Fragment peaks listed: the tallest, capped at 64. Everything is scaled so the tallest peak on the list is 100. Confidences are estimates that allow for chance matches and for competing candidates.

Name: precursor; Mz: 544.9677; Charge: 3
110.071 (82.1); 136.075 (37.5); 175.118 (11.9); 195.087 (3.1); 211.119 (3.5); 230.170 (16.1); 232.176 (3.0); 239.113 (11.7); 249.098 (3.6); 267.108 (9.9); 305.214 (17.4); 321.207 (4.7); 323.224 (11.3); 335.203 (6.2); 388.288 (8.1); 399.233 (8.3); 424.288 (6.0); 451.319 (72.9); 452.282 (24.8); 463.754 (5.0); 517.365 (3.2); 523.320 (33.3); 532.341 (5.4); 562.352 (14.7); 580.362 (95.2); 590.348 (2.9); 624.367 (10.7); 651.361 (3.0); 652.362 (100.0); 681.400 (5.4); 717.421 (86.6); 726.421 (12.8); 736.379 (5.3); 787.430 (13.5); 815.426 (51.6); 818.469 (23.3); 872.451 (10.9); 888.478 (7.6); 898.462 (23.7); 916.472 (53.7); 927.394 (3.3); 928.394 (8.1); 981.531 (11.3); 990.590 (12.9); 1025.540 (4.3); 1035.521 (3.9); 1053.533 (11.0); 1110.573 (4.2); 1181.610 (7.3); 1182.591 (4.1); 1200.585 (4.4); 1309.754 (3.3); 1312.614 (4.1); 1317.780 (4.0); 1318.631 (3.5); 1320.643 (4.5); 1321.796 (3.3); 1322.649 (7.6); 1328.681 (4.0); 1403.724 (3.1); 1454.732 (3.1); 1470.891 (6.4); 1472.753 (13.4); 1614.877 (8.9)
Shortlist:
1. [TMTpro]-FAEYTHEK[TMTpro] - 99%
PTMs: a TMTpro tag on the N-terminus and a TMTpro tag on K8
Molecular formula: C63[13C]14H115N13[15N]4O21
Theoretical neutral mass: 1631.8805 Da
Error: +0.5 ppm
Bonds covered: 7 of 7
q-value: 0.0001
Protein: Ryanodine receptor 1 (Ryr1, E9PZQ0)
Organism: Mus musculus
Matched peaks: b(3) at 652.36, y(2) at 580.36, y(3) at 717.42, imm(H) at 110.07, y(1) at 451.32, b(5) at 916.47, b(4) at 815.43, imm(Y) at 136.08, b(2) at 523.32, b(1) at 452.28, b(5)-H2O at 898.46, y(4) at 818.47, tag ion at 305.21, y(2)-H2O at 562.35, a(4) at 787.43, TH internal at 239.11, y(5) at 981.53, b(6) at 1053.53, a(3) at 624.37, HE internal at 267.11, a(5) at 888.48, y(7) at 1181.61, a(1) at 424.29, a(6) at 1025.54, y(6) at 1110.57, b(6)-H2O at 1035.52, HE-H2O internal at 249.10, TH-CO internal at 211.12

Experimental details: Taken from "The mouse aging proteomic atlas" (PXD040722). The specimen is from Mus musculus. Sample details: strain: C57BL/6J; genotype: wild type; mixed in run: ages 6, 15, 24 and 30 months. The proteins underwent trypsin digestion. The mass spectrometer was Orbitrap Fusion Lumos.